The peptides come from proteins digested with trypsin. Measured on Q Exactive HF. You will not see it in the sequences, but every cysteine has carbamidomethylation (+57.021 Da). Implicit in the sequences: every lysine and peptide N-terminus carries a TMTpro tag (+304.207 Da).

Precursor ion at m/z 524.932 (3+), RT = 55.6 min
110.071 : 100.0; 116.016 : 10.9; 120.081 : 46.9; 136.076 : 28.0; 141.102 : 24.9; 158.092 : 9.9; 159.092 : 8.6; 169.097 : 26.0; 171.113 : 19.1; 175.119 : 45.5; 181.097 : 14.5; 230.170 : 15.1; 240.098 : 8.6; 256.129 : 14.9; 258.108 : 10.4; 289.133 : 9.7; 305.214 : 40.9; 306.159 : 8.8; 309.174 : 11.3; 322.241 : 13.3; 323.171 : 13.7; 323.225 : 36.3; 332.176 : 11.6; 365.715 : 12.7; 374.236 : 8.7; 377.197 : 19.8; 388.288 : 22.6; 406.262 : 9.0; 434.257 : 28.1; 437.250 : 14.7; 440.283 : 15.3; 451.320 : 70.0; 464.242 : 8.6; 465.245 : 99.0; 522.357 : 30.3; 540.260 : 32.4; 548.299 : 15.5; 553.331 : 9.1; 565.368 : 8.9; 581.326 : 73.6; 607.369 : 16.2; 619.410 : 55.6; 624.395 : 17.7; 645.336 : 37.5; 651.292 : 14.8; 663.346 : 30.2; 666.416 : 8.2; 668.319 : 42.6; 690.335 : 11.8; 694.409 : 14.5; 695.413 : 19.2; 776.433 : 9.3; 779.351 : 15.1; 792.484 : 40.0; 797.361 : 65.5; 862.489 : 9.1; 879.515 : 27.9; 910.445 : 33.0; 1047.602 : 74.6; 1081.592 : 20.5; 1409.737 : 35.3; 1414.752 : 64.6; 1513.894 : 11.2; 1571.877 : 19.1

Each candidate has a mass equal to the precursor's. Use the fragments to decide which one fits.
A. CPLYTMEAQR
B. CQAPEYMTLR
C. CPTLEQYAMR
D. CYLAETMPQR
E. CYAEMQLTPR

Option C.

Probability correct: 99%
Matched peaks:
m/z 136.076: imm(Y)
m/z 158.092: y1-NH3
m/z 175.119: y1
m/z 289.133: y2-NH3
m/z 305.214: intact tag
m/z 306.159: y2
m/z 377.197: y3
m/z 437.250: a1
m/z 465.245: b1
m/z 540.260: y4
m/z 645.336: b3-H2O
m/z 651.292: y5-NH3
m/z 663.346: b3
m/z 668.319: y5
m/z 776.433: b4
m/z 779.351: y6-H2O
m/z 797.361: y6
m/z 910.445: y7